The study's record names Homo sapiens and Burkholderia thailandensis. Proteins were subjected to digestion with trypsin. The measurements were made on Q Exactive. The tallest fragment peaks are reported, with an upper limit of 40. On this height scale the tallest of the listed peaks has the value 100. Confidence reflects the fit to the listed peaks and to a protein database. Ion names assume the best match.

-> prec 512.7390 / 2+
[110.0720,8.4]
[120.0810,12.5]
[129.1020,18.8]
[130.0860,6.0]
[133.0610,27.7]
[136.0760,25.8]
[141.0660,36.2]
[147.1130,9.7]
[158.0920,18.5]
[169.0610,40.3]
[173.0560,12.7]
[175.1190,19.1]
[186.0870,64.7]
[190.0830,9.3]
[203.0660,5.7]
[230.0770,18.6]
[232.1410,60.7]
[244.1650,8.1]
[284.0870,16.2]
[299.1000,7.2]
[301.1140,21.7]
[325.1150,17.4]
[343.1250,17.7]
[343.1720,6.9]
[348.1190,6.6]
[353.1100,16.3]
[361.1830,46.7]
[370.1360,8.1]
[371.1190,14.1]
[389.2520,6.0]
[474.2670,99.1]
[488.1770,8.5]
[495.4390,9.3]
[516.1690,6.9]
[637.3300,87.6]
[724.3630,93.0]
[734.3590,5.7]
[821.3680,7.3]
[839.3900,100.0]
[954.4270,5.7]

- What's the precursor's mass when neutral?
  A neutral mass of 1023.463 Da follows from (m/z − 1.00728) × 2.

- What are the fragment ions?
  y7 (839.39), y4 (474.27), y6 (724.36), y5 (637.33), b2 (186.09), y2 (232.14), y3 (361.18), b2-17 (169.06), Y immonium (136.08), b3 (301.11), y1 (175.12), ND internal (230.08), a2 (158.09), b3-17 (284.09), b4-17 (371.12), b4-18 (370.14), y3-18 (343.17), DS internal (203.07)

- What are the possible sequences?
  ANDSYLEGR
Est. probability: 0.99
Other possibilities: none

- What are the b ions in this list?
  b2 and b3.

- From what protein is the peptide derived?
  BON domain protein (C7S16_3839, A0AAW9D5Z2, Burkholderia thailandensis), residues 117 to 125.